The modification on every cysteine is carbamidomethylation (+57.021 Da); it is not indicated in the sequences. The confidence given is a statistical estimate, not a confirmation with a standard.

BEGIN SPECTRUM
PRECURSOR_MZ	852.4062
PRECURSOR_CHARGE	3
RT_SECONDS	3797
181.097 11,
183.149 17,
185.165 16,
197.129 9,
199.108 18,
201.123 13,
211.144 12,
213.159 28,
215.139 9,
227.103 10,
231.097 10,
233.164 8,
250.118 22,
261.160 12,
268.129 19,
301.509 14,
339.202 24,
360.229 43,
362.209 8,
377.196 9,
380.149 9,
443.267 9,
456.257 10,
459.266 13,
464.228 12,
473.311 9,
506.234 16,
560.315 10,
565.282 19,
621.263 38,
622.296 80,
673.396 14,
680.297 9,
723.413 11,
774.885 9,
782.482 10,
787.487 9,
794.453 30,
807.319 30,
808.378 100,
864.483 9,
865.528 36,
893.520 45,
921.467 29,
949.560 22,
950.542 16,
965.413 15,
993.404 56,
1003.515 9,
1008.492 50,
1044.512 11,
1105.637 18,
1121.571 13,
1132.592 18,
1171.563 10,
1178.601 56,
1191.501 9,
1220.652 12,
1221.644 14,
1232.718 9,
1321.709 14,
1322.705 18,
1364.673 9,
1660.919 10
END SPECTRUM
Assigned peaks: int PT-18 at 181.10; int PT at 199.11; int LS at 201.12; y_3 at 377.20; y_4 at 464.23; b_4 at 506.23; y_5 at 565.28; b_5 at 621.26; y_6 at 622.30; b_12-18(2+) at 680.30; b_7 at 807.32; y_7 at 808.38; y_8 at 921.47; a_8 at 965.41; b_8 at 993.40; y_9 at 1008.49; y_10 at 1121.57; y_11 at 1178.60; b_10 at 1191.50
Putative peptide: YRADN[+0.9840]GEWPTSVGLSLWGTSAMR
Match probability: 99%
Theoretical neutral mass: 2554.1911 Da
Explained intensity: 46%
Bonds covered: 14 of 22
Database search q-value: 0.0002

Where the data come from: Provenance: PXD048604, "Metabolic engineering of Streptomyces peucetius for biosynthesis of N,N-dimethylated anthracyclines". The sample is from Streptomyces peucetius subsp. caesius. The digestion used trypsin. Instrument = Q Exactive HF; fragmentation = HCD.